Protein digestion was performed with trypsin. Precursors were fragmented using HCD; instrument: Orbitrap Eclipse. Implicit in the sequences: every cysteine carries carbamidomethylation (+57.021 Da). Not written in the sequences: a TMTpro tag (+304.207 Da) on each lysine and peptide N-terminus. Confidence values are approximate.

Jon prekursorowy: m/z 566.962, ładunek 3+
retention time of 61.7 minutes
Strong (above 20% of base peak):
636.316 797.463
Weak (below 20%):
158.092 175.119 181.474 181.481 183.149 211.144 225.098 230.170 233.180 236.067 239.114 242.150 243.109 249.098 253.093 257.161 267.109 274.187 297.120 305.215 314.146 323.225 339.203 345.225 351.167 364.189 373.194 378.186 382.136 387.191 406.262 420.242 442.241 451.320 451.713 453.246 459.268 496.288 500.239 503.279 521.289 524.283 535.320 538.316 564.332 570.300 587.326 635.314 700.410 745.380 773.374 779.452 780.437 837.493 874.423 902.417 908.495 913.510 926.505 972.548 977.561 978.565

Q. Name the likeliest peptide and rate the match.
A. TDDHEPLQNAVR (prob. 0.99)

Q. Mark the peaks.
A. 158.092 = y1-NH3+, 175.119 = y1+, 183.149 = PL-CO internal, 211.144 = PL internal, 225.098 = DH-CO internal, 239.114 = HE-CO internal, 242.150 = LQ internal, 243.109 = QN internal, 249.098 = HE-H2O internal, 253.093 = DH internal, 257.161 = y2-NH3+, 267.109 = HE internal, 274.187 = y2+, 305.215 = tag ion, 314.146 = QNA internal, 339.203 = PLQ internal, 345.225 = y3+, 378.186 = b4-H2O++, 382.136 = DHE internal, 387.191 = b4++, 406.262 = b1+, 442.241 = y4-NH3+, 451.713 = b5++, 453.246 = PLQN internal, 459.268 = y4+, 500.239 = b6++, 503.279 = b2-H2O+, 521.289 = b2+, 524.283 = PLQNA internal, 570.300 = y5-NH3+, 587.326 = y5+, 636.316 = b3+, 700.410 = y6+, 745.380 = a4+, 773.374 = b4+, 780.437 = y7-NH3+, 797.463 = y7+, 874.423 = a5+, 902.417 = b5+, 908.495 = y8-H2O+, 926.505 = y8+

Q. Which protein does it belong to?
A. Contactin-associated protein like 5-1 (Cntnap5a, Q0V8T9, Mus musculus), residues 1222 to 1233.

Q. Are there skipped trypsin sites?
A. It has none.

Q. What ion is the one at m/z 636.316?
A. The peak at m/z 636.316 is the ion b3+, which here means the first 3 residues (TDD), charge 1+.